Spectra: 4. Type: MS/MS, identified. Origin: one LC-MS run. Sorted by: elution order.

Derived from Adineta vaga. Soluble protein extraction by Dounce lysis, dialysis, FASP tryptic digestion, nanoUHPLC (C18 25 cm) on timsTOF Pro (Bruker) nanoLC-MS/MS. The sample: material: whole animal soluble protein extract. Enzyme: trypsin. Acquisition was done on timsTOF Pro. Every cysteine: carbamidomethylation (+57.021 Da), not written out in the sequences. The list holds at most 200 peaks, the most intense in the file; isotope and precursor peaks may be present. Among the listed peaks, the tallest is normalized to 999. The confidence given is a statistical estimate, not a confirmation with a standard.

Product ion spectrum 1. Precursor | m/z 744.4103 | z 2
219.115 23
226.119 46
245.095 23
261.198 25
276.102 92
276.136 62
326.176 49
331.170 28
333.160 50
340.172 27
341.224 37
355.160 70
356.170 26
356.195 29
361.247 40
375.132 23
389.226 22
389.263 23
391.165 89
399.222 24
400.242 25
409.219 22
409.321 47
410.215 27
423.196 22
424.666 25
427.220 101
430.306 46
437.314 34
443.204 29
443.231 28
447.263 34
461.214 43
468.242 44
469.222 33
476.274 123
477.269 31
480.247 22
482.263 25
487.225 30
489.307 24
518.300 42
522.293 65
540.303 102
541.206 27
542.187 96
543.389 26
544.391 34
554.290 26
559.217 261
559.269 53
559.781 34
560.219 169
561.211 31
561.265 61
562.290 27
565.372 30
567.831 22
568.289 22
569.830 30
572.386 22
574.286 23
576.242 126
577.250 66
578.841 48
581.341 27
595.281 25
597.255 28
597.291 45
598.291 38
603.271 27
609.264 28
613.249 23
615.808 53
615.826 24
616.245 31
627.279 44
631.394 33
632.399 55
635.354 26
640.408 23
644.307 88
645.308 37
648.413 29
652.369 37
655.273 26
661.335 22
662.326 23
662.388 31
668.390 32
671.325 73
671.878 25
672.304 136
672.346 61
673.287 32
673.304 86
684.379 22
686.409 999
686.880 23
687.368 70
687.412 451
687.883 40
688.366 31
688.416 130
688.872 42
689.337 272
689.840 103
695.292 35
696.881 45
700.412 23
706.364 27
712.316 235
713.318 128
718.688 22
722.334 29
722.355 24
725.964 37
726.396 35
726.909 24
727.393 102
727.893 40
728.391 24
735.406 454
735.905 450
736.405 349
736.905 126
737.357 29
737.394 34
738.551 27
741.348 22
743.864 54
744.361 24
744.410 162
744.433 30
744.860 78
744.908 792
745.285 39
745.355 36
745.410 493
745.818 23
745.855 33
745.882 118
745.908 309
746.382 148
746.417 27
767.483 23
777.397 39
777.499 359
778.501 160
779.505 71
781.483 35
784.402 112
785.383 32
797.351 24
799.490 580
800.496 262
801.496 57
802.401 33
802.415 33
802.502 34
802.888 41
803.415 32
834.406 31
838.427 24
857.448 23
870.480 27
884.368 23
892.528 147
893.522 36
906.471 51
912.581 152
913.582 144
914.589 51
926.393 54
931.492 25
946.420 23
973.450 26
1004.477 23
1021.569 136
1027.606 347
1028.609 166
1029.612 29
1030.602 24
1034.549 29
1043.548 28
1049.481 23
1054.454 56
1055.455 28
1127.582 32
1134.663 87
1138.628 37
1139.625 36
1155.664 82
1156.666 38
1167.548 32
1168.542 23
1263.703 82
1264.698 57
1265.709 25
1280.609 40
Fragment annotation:
  686.409 y6
  799.490 y7
  735.406 parent-H2O^2
  687.412 y6 iso1
  735.905 parent-H2O^2 iso1
  736.405 parent-H2O^2 iso2
  689.337 b6
  800.496 y7 iso1
  559.217 b5-NH3
  560.219 b5-NH3 iso1
  744.410 parent^2
  912.581 y8
  913.582 y8 iso1
  672.304 b6-NH3
  688.416 y6 iso2
  576.242 b5
  736.905 parent-H2O^2 iso3
  476.274 y4
  784.402 b7-H2O
  427.220 internal-PETV
  673.304 b6-NH3 iso1
  671.325 b6-H2O
  577.250 b5 iso1
  801.496 y7 iso2
  914.589 y8 iso2
  333.160 internal-FGQ
  781.483 y7-H2O
  437.314 internal-LLIP
  802.502 y7 iso3
  802.415 b7
  785.383 b7-NH3
  803.415 b7 iso1
  668.390 y6-H2O
  245.095 b2-NH3
  661.335 a6
Leading candidate: NFGQELLIPETVK 90%
Modified residues: none
Error: +1.9 ppm

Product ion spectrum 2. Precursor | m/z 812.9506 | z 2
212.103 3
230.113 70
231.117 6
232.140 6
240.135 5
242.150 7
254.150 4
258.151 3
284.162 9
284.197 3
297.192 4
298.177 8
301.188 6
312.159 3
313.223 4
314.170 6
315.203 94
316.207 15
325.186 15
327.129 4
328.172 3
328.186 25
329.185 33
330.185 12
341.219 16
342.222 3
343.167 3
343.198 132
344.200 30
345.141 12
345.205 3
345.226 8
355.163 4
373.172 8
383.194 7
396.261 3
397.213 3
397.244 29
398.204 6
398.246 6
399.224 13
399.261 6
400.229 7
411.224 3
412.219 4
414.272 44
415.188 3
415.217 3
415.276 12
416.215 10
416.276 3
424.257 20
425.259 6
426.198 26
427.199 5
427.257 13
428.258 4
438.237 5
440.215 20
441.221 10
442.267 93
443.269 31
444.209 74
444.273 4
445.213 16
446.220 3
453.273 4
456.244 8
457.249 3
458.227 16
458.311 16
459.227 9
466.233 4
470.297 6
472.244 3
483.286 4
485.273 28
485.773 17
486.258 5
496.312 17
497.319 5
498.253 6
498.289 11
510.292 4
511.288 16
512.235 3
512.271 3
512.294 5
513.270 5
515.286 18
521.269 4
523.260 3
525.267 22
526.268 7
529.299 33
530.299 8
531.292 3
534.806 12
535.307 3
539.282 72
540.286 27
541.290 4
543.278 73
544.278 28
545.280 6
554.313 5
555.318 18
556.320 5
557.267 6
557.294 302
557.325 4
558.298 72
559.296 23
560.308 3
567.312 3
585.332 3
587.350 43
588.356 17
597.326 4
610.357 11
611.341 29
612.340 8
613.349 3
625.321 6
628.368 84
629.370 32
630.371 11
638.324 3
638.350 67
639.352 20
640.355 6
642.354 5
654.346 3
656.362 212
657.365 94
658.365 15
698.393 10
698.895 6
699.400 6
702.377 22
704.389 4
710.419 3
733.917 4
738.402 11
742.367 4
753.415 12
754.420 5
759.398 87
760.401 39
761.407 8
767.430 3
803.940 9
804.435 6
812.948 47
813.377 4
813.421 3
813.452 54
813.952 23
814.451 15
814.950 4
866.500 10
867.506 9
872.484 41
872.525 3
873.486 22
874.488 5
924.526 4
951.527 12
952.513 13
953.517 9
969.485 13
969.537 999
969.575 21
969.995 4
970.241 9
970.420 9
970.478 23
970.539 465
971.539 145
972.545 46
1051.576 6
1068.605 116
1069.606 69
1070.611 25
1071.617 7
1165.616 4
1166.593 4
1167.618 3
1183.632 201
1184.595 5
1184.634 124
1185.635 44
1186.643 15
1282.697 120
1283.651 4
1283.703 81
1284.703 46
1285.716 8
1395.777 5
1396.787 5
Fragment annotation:
  969.537 y9
  557.294 b6
  656.362 b7
  1183.632 y11
  343.198 b4
  1184.634 y11 iso1
  1282.697 y12
  1068.605 y10
  315.203 a4
  657.365 b7 iso1
  442.267 b5
  759.398 y7
  628.368 a7
  1283.703 y12 iso1
  539.282 b6-H2O
  558.298 b6 iso1
  230.113 b3
  1069.606 y10 iso1
  638.350 b7-H2O
  813.452 parent^2 iso1
  812.948 parent^2
  1284.703 y12 iso2
  414.272 a5
  1185.635 y11 iso2
  587.350 y5
  872.484 y8
  760.401 y7 iso1
  529.299 a6
  629.370 a7 iso1
  443.269 b5 iso1
  344.200 b4 iso1
  485.273 y9^2
  540.286 b6-H2O iso1
  328.186 internal-IVD
  1070.611 y10 iso2
  813.952 parent^2 iso2
  559.296 b6 iso2
  873.486 y8 iso1
  702.377 y6
  424.257 b5-H2O
  639.352 b7-H2O iso1
  485.773 y9^2 iso1
  588.356 y5 iso1
  458.311 y4
  341.219 internal-GAIV
  814.451 parent^2 iso3
  1186.643 y11 iso3
  658.365 b7 iso2
  316.207 a4 iso1
  325.186 b4-H2O
  952.513 y9-NH3
  427.257 internal-IVDV
  399.224 internal-AIVD
  415.276 a5 iso1
  753.415 b8
  951.527 y9-H2O
  534.806 y10^2
  630.371 a7 iso2
  698.393 y13^2
  866.500 b9
  803.940 parent-H2O^2
  867.506 b9 iso1
  953.517 y9-NH3 iso1
  1285.716 y12 iso3
  761.407 y7 iso2
  530.299 a6 iso1
  345.226 y3
  242.150 internal-GAI
  383.194 internal-PIGD
  400.229 internal-AIVD iso1
  1071.617 y10 iso3
  625.321 internal-PIGDEL
  699.400 y13^2 iso2
  804.435 parent-H2O^2 iso1
  640.355 b7-H2O iso2
  231.117 b3 iso1
  698.895 y13^2 iso1
  314.170 internal-VDV
  232.140 y2
  1051.576 y10-NH3
  425.259 b5-H2O iso1
  754.420 b8 iso1
  874.488 y8 iso2
  1396.787 y13 iso1
  1395.777 y13
  444.273 b5 iso2
  733.917 y14^2
  742.367 y7-NH3
  428.258 internal-IVDV iso1
  541.290 b6-H2O iso2
  1165.616 y11-H2O
  512.235 internal-PIGDE
  416.276 a5 iso2
  284.197 internal-AIV
  345.205 b4 iso2
  342.222 internal-GAIV iso1
  212.103 b3-H2O
  411.224 internal-VDVP
  535.307 y10^2 iso1
Leading candidate: TGAIVDVPIGDELLGR 99%
Modified residues: none
Error: +2.1 ppm

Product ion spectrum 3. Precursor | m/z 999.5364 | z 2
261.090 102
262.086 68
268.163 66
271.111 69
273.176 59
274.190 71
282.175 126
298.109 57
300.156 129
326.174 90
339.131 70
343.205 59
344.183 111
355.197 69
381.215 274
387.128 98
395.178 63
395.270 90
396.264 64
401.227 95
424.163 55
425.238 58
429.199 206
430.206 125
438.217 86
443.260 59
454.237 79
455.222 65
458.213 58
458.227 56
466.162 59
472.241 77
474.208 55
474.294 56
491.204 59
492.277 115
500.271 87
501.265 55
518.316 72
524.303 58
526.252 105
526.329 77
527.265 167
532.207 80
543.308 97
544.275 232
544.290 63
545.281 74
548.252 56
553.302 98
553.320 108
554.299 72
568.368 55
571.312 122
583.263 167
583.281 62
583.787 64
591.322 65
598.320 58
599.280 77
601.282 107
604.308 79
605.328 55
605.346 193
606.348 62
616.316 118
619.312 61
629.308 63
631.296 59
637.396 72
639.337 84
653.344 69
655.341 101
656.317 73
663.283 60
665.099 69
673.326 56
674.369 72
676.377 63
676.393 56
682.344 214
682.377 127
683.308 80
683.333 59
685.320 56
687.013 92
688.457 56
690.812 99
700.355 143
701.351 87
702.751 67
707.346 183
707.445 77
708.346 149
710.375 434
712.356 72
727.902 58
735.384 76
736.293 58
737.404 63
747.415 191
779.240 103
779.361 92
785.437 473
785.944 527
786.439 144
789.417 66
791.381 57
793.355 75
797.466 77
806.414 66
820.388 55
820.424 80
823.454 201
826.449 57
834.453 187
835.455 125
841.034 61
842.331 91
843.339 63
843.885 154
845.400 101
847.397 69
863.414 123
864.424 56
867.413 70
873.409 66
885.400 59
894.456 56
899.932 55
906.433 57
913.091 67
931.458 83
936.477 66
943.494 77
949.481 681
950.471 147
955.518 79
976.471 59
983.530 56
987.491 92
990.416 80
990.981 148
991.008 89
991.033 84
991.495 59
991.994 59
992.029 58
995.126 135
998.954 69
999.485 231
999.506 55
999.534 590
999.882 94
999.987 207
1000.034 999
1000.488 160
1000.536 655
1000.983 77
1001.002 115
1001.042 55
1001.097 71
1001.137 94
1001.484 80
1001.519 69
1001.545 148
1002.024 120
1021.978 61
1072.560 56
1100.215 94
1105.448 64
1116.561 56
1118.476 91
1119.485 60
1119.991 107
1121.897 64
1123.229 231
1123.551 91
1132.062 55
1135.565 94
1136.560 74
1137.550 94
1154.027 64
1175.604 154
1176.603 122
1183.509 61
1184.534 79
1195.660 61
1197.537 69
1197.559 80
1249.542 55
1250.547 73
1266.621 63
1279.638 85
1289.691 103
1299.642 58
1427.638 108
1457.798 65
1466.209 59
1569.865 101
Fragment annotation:
  1000.034 parent^2 iso1
  1000.536 parent^2 iso2
  999.534 parent^2
  785.944 y13^2 iso1
  785.437 y13^2
  710.375 b7
  381.215 y3
  544.275 y4
  429.199 b4
  823.454 b8
  707.346 y5
  1175.604 y9
  708.346 y5 iso1
  786.439 y13^2 iso2
  300.156 b3
  682.377 a7
  430.206 b4 iso1
  1176.603 y9 iso1
  526.252 b5
  1569.865 y13
  553.302 internal-LLYY
  991.008 parent-NH3^2
  639.337 b6
  820.424 y6
  545.281 y4 iso1
  727.902 y12-H2O^2
  1001.042 parent^2 iso3
Leading candidate: LGEEPLALQNLLYYFSK 99%
Modified residues: none
Error: +3.6 ppm
Likely interfering peptide: VTIEGAEYWDSAASLMVR/2 at m/z 999.49, with y2 274.190, b5 500.271, y4 518.316, b6 571.312, y5 605.346, y6 676.377, b7 700.355, y7 747.415, y8 834.453, b8 863.414, y9 949.481

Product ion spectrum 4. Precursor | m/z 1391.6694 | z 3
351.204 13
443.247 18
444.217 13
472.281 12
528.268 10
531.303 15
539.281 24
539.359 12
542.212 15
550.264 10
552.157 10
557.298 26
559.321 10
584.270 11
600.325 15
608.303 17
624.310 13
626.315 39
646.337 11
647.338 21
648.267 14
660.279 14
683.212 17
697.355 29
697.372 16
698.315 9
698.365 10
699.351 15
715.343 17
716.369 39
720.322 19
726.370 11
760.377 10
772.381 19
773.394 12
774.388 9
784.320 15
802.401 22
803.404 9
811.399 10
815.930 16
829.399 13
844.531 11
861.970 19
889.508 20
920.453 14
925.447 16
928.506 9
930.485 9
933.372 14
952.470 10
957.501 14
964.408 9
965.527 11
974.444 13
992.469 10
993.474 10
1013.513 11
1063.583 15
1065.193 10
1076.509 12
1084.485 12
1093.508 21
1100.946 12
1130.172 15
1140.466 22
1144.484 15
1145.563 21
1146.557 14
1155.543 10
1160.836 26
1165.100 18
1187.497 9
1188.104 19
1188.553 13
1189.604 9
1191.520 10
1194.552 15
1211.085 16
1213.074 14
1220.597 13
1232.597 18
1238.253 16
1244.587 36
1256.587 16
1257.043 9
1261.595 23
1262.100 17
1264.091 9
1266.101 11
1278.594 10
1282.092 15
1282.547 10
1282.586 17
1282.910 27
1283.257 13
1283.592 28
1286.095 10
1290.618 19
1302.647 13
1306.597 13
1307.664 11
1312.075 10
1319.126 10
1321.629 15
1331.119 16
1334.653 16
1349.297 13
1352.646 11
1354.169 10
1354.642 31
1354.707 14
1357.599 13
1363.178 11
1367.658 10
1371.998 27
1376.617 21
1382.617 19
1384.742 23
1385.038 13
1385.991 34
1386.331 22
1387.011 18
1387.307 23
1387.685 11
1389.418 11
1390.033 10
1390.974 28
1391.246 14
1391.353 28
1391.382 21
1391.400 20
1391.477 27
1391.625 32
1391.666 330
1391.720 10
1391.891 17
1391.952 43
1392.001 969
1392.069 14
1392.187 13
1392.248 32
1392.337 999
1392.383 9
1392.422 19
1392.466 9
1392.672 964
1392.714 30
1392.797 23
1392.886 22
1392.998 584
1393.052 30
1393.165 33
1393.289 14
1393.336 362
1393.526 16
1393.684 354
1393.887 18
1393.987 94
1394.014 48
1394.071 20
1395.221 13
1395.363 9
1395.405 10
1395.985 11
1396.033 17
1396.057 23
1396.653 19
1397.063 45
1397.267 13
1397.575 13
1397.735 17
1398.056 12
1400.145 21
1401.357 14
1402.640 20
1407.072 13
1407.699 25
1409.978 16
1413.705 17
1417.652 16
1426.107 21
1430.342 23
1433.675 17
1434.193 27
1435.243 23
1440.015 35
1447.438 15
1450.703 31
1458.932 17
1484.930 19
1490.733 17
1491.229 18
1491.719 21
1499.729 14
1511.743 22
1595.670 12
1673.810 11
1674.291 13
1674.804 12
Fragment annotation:
  1391.666 parent^3
  626.315 b7-H2O
  716.369 y13^2
  1385.991 parent-NH3^3
  697.355 b8-H2O
  1282.910 y37^3 iso1
  557.298 b6
  539.281 b6-H2O
  1261.595 y23^2
  1386.331 parent-NH3^3 iso1
  1093.508 b12
  1145.563 y21^2
  772.381 b9
  443.247 b4
  1262.100 y23^2 iso1
  1413.705 y13-H2O
  1433.675 y26^2
  1282.586 y37^3
  815.930 y16^2
  1211.085 y22^2
  1194.552 b13
  974.444 b11-H2O
  829.399 b10
  1307.664 b14
  811.399 b10-H2O
  992.469 b11
  993.474 b11 iso1
Leading candidate: LTIDGGSAGGYTTLCALTMYDFFSAGASHYGVSDLELLAK 90%
Modified residues: only the fixed ones
Error: +2.5 ppm